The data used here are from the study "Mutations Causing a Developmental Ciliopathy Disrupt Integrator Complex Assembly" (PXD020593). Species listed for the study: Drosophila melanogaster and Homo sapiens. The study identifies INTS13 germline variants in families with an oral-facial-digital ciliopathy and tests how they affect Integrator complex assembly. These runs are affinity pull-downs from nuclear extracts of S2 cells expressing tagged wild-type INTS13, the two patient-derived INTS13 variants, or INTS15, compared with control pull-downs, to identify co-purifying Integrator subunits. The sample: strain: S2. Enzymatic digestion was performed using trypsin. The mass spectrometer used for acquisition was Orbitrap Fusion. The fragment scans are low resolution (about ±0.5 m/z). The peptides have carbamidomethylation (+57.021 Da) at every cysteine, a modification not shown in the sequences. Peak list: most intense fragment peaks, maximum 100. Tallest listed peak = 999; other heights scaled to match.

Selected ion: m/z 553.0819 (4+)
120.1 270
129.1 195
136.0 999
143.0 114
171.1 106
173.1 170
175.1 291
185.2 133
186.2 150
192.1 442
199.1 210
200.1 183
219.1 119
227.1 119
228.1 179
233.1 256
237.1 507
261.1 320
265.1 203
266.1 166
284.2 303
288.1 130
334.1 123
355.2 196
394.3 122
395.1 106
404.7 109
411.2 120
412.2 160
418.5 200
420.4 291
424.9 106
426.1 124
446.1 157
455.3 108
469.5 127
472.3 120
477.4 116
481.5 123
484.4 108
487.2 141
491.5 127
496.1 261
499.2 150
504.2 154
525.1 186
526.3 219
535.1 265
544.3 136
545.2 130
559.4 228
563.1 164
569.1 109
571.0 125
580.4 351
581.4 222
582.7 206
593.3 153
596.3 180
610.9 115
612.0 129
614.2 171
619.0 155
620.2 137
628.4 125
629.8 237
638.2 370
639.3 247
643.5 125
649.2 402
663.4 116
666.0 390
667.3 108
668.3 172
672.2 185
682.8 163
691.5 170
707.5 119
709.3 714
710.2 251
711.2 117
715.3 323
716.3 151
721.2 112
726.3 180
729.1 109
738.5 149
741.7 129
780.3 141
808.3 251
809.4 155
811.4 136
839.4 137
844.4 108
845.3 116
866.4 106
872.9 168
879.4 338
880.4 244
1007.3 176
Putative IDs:
#1 YTSLGKLQVLVQAVALLQHK (very strong)
Modifications: none | Monoisotopic mass: 2208.2994 Da | Backbone bonds with an ion: 11 of 19 | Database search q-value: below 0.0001 | Protein: Integrator complex subunit 1 (IntS1, Q9W1C5) | Protein positions: 1813-1832 | Organism: Drosophila melanogaster | Measured neutral mass: 2208.298 Da
Fragment matches: imm Y = 136.0; a2 = 237.1; b2 = 265.1; y2 = 284.2; y3 = 412.2; b8^2+ = 446.1; y4 = 525.1; y5 = 638.2; y18^3+ = 649.2; b12^2+ = 666.0; y6 = 709.3; y6 isotope = 710.2; y14^2+ = 780.3; y7 = 808.3; y7 isotope = 809.4; y15^2+ = 844.4; y8 = 879.4; y8 isotope = 880.4